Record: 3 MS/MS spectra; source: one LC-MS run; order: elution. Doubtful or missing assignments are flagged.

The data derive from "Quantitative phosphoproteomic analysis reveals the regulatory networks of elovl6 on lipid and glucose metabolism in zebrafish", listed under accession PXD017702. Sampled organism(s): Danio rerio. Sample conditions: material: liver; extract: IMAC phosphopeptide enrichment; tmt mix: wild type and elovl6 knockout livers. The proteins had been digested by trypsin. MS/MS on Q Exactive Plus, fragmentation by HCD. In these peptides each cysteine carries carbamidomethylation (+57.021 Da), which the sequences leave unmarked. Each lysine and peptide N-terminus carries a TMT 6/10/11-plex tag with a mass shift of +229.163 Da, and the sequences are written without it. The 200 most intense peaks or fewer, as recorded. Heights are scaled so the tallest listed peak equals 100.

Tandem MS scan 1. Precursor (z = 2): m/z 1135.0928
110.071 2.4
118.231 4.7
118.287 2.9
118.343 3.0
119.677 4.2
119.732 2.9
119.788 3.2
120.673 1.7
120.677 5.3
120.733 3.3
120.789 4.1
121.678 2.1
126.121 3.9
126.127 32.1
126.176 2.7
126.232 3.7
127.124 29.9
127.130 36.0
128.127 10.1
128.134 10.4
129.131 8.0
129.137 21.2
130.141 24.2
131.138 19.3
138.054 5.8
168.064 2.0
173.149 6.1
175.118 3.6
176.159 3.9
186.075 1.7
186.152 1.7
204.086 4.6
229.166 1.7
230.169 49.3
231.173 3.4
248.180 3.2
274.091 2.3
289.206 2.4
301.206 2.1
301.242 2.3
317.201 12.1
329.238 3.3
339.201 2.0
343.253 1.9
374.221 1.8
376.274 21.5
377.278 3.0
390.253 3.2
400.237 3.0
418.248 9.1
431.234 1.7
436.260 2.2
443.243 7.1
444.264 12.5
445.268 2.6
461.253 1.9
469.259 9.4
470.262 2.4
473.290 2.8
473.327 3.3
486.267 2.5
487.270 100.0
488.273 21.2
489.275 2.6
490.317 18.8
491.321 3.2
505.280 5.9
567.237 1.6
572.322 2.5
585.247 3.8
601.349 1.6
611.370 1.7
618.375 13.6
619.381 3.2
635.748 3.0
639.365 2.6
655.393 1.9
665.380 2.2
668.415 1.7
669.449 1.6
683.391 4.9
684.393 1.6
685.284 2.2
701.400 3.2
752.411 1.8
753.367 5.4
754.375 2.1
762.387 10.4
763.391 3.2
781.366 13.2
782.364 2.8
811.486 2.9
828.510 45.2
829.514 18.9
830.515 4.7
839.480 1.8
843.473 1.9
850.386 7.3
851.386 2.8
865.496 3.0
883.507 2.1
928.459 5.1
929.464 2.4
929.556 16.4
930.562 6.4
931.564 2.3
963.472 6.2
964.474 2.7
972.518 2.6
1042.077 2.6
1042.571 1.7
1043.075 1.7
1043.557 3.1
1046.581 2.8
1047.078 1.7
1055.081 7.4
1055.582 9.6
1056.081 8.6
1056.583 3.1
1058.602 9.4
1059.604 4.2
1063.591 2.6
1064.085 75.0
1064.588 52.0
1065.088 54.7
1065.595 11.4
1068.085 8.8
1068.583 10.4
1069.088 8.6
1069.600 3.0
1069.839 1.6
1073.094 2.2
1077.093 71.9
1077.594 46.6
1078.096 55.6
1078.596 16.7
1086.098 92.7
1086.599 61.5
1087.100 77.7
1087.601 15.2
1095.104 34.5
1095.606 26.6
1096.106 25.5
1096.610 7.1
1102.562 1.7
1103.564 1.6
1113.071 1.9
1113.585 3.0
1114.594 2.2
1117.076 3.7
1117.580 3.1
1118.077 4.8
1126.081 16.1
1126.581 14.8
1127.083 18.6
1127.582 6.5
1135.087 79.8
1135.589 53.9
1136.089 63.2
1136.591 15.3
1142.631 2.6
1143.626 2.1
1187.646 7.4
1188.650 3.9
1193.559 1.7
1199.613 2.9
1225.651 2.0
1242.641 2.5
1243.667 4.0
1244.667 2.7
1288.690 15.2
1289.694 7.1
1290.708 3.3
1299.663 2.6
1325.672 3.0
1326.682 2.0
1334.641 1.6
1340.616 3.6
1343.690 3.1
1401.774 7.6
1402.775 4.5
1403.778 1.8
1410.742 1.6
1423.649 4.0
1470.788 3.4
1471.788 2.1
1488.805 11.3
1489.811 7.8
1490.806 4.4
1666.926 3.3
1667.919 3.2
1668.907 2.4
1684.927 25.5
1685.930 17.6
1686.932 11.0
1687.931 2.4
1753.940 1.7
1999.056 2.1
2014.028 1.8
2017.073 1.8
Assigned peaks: 487.270: b3-H3PO4, 1086.098: parent-H3PO4²⁺, 1135.087: parent²⁺, 1087.100: parent-H3PO4²⁺ iso2, 1136.089: parent²⁺ iso2, 1086.599: parent-H3PO4²⁺ iso1, 1135.589: parent²⁺ iso1, 230.169: whole tag, 828.510: y5, 127.130: reporter, 126.127: reporter, 127.124: reporter, 1684.927: y13, 130.141: reporter, 376.274: y1, 129.137: reporter, 488.273: b3-H3PO4 iso1, 131.138: reporter, 829.514: y5 iso1, 490.317: y2, 1127.083: parent-H2O²⁺ iso2, 1685.930: y13 iso1, 929.556: y6, 1126.081: parent-H2O²⁺, 1136.591: parent²⁺ iso3, 1288.690: y9, 1087.601: parent-H3PO4²⁺ iso3, 1126.581: parent-H2O²⁺ iso1, 618.375: y3, 781.366: b5, 317.201: b1, 1488.805: y11, 1686.932: y13 iso2, 128.134: reporter, 128.127: reporter, 1058.602: y7, 418.248: b2, 129.131: reporter, 1489.811: y11 iso1, 1401.774: y10, 1187.646: y8, 850.386: b6-H2O, 1289.694: y9 iso1, 1127.582: parent-H2O²⁺ iso3, 930.562: y6 iso1, 963.472: b7-H2O, 753.367: a5, 683.391: b5-H3PO4, 830.515: y5 iso2, 1402.775: y10 iso1, 1490.806: y11 iso2, 1059.604: y7 iso1, 1423.649: b11-H2O, 1188.650: y8 iso1, 126.121: reporter, 585.247: b3, 1340.616: b10, 1470.788: y11-H2O, 231.173: whole tag iso1, 1666.926: y13-H2O, 1290.708: y9 iso2, 491.321: y2 iso1, 390.253: a2, 619.381: y3 iso1, 1667.919: y13-H2O iso1, 1343.690: b11-H3PO4, 1113.585: b9-H3PO4, 400.237: b2-H2O, 377.278: y1 iso1, 811.486: y5-NH3, 473.290: y2-NH3, 851.386: b6-H2O iso1, 782.364: b5 iso1, 964.474: b7-H2O iso1, 489.275: b3-H3PO4 iso2, 1242.641: b10-H3PO4, 1687.931: y13 iso3, 289.206: a1, 931.564: y6 iso2, 1114.594: b9-H3PO4 iso1, 1471.788: y11-H2O iso1, 883.507: b7-H3PO4, 754.375: a5 iso1, 339.201: internal PLQ, 1403.778: y10 iso2, 1753.940: y14-H3PO4, 1193.559: b9-H2O, 684.393: b5-H3PO4 iso1, 567.237: b3-H2O, 601.349: y3-NH3
Plausible peptides:
#1 STS[+79.9663]PVSLTEETPLQNK | 99%
Elemental formula: C89[13C]8H164N21[15N]2O36P
Error: +2.4 ppm
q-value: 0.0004

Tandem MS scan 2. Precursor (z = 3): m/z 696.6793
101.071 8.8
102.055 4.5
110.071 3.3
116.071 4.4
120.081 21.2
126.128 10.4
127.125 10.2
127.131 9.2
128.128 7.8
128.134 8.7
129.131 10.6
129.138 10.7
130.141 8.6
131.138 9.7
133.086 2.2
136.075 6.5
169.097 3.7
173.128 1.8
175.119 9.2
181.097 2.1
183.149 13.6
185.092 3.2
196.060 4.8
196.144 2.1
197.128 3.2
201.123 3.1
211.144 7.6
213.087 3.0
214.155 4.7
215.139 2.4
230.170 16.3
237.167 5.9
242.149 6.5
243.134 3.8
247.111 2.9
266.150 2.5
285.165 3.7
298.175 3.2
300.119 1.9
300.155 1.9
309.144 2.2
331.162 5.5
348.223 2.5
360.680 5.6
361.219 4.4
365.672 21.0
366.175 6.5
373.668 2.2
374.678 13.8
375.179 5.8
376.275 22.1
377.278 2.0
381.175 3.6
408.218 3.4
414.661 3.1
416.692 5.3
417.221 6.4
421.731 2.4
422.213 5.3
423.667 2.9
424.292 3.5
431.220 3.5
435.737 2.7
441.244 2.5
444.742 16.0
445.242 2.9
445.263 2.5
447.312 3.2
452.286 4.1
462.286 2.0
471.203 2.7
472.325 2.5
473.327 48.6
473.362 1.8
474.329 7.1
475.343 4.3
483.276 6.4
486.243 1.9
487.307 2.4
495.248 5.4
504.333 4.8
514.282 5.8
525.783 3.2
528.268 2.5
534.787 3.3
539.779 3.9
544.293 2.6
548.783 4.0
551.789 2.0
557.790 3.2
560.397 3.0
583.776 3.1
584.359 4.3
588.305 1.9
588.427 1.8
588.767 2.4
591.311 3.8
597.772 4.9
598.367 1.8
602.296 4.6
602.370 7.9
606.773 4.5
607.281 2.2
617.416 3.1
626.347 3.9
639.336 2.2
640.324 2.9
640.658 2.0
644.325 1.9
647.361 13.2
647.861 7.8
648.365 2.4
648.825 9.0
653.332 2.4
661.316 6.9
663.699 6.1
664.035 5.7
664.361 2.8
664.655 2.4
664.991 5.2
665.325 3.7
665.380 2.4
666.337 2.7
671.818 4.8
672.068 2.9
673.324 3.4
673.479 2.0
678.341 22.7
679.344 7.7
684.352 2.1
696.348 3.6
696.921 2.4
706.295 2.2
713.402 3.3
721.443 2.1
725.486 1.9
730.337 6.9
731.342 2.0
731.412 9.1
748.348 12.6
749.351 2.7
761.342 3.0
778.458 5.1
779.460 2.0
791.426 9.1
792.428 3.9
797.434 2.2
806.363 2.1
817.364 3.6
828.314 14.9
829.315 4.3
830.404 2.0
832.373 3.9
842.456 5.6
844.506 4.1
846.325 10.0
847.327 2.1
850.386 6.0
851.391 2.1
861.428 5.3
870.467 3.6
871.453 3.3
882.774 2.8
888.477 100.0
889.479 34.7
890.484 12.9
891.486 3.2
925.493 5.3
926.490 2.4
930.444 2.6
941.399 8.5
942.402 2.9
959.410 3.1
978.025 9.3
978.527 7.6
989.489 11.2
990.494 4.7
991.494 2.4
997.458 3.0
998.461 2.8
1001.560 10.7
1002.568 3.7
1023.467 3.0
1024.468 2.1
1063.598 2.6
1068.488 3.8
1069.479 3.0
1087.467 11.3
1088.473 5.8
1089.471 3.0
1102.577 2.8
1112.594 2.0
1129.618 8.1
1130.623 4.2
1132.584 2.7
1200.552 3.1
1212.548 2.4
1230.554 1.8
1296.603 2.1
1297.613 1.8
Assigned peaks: 888.477: y8, 889.479: y8 iso1, 678.341: y6, 230.170: whole tag, 444.742: y8²⁺, 828.314: b5-H2O, 890.484: y8 iso2, 748.348: b5-H3PO4, 1087.467: b7, 989.489: b7-H3PO4, 1001.560: y9, 129.138: reporter, 129.131: reporter, 126.128: reporter, 127.125: reporter, 846.325: b5, 131.138: reporter, 127.131: reporter, 175.119: y1, 791.426: y7, 101.071: imm(Q), 128.134: reporter, 130.141: reporter, 941.399: b6-H2O, 1129.618: y10, 128.128: reporter, 679.344: y6 iso1, 661.316: b4-H3PO4, 514.282: b3-H3PO4, 1088.473: b7 iso1, 331.162: y6-NH3²⁺, 861.428: b6-H3PO4, 990.494: b7-H3PO4 iso1, 102.055: imm(E), 361.219: y3, 829.315: b5-H2O iso1, 1130.623: y10 iso1, 452.286: internal LQIP, 792.428: y7 iso1, 591.311: y5, 1002.568: y9 iso1, 870.467: y8-H2O, 871.453: y8-NH3, 298.175: internal PLS, 891.486: y8 iso3, 1200.552: b8, 959.410: b6, 1023.467: b7-CH4SO, 1089.471: b7 iso2, 445.242: y8²⁺ iso1, 942.402: b6-H2O iso1, 1102.577: b8-H3PO4, 749.351: b5-H3PO4 iso1, 435.737: y8-H2O²⁺, 528.268: internal PLSTE, 991.494: b7-H3PO4 iso2, 847.327: b5 iso1, 1024.468: b7-CH4SO iso1, 1112.594: y10-NH3
Plausible peptides:
#1 S[+79.9663]QSM[+15.9949]SLQIPLSTESVR | 50%
#2 SQS[+79.9663]M[+15.9949]SLQIPLSTESVR | 45%
Positional isomers that this scan does not fully resolve.

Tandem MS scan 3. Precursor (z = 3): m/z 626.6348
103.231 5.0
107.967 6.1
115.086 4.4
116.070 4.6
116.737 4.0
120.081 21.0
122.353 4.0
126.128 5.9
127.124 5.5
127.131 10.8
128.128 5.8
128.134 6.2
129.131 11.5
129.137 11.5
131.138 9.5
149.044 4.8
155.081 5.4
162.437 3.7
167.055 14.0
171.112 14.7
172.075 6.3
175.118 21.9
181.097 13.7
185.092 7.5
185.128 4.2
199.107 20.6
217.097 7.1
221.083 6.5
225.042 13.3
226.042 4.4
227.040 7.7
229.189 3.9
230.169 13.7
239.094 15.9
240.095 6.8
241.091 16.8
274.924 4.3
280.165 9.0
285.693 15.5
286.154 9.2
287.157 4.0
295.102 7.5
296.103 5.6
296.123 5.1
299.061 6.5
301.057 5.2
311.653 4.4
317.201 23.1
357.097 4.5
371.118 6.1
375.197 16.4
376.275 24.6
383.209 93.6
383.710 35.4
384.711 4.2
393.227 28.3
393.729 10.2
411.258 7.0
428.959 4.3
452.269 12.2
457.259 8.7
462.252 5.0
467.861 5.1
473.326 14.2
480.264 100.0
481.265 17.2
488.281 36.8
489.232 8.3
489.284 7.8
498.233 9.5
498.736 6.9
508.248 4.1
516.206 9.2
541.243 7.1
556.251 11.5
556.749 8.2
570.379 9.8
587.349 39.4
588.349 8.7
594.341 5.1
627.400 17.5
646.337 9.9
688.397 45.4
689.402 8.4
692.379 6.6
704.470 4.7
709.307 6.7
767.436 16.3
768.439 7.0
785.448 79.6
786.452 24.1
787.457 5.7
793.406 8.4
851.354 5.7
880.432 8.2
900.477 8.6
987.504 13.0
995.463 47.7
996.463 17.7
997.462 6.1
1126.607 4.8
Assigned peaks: 480.264: b2, 785.448: y7, 995.463: b7-H3PO4, 688.397: y6, 587.349: y5, 488.281: y4, 393.227: y7²⁺, 786.452: y7 iso1, 317.201: b1, 175.118: y1, 120.081: imm(F), 199.107: internal PT, 996.463: b7-H3PO4 iso1, 481.265: b2 iso1, 375.197: y3, 767.436: y7-H2O, 171.112: internal PT-CO, 181.097: internal PT-H2O, 230.169: whole tag, 987.504: y9, 452.269: a2, 129.131: reporter, 129.137: reporter, 127.131: reporter, 393.729: y7²⁺ iso1, 646.337: b4-H3PO4, 131.138: reporter, 588.349: y5 iso1, 900.477: y8, 793.406: b5-H3PO4, 689.402: y6 iso1, 880.432: b6-H3PO4, 489.284: y4 iso1, 768.439: y7-H2O iso1, 411.258: internal PTVL, 128.134: reporter, 997.462: b7-H3PO4 iso2, 126.128: reporter, 128.128: reporter, 787.457: y7 iso2, 127.124: reporter, 462.252: b2-H2O, 185.128: internal LA
Plausible peptides:
#1 SYPS[+79.9663]FSDPTVLAER | 95%
Elemental formula: C78[13C]4H126N18[15N]O29P
Error: +0.8 ppm
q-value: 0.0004